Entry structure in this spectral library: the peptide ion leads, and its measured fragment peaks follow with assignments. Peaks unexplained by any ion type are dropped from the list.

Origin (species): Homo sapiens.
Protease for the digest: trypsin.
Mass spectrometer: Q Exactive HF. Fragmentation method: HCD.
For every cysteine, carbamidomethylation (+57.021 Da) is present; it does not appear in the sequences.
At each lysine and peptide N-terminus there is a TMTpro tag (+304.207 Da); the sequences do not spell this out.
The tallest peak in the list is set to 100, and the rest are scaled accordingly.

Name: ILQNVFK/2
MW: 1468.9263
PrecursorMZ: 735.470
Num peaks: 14
305.2145 65 cleaved tag
390.3037 51 a(1)
418.2986 100 b(1)
451.3203 63 y(1)
531.3828 33 b(2)
598.3882 52 y(2)
659.4414 30 b(3)
697.4583 19 y(3)
773.4852 44 b(4)
811.4990 25 y(4)
872.5552 32 b(5)
922.5388 9 y(5)-NH3
1019.6237 14 b(6)
1052.6414 26 y(6)
P(correct): 0.99

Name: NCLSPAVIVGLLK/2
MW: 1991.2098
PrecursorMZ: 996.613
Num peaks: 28
268.1661 8 int PAV
305.2148 23 cleaved tag
381.2503 8 int PAVI
419.2583 31 b(1)
451.3206 89 y(1)
551.2916 12 a(2)
564.4047 40 y(2)
579.2893 37 b(2)
664.3775 19 a(3)
677.4893 16 y(3)
692.3738 57 b(3)
734.5114 76 y(4)
751.4102 13 a(4)
761.3937 12 b(4)-H2O
779.4058 100 b(4)
833.5793 38 y(5)
946.6635 27 y(6)
947.4964 37 b(6)
1018.5703 12 a(7)
1045.7329 10 y(7)
1046.5651 47 b(7)
1159.6489 33 b(8)
1213.8239 40 y(9)
1258.7157 24 b(9)
1300.8542 13 y(10)
1315.7416 12 b(10)
1428.8163 10 b(11)
1541.9093 10 b(12)
P(correct): 0.99

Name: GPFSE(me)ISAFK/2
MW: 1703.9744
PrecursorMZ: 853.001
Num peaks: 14
305.2148 70 cleaved tag
362.2362 53 b(1)
451.3207 100 y(1)
598.3897 35 y(2)
606.3589 23 b(3)
669.4271 25 y(3)
693.3908 29 b(4)
756.4592 53 y(4)
836.4495 46 b(5)
869.5440 18 y(5)
949.5336 34 b(6)
1036.5642 19 b(7)
1107.6029 17 b(8)
1343.7563 17 y(9)
P(correct): 0.90

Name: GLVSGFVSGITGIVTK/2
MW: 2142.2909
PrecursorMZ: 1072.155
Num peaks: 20
305.2146 48 cleaved tag
362.2362 37 b(1)
447.3252 22 a(2)
451.3205 100 y(1)
475.3207 82 b(2)
552.3685 92 y(2)
574.3895 86 b(3)
651.4373 74 y(3)
661.4211 40 b(4)
718.4443 28 b(5)
821.5435 43 y(5)
865.5124 68 b(6)
922.5917 57 y(6)
964.5807 55 b(7)
1051.6135 28 b(8)
1092.6970 27 y(8)
1108.6354 30 b(9)
1179.7297 42 y(9)
1221.7181 31 b(10)
1492.8733 22 b(13)
P(correct): 0.99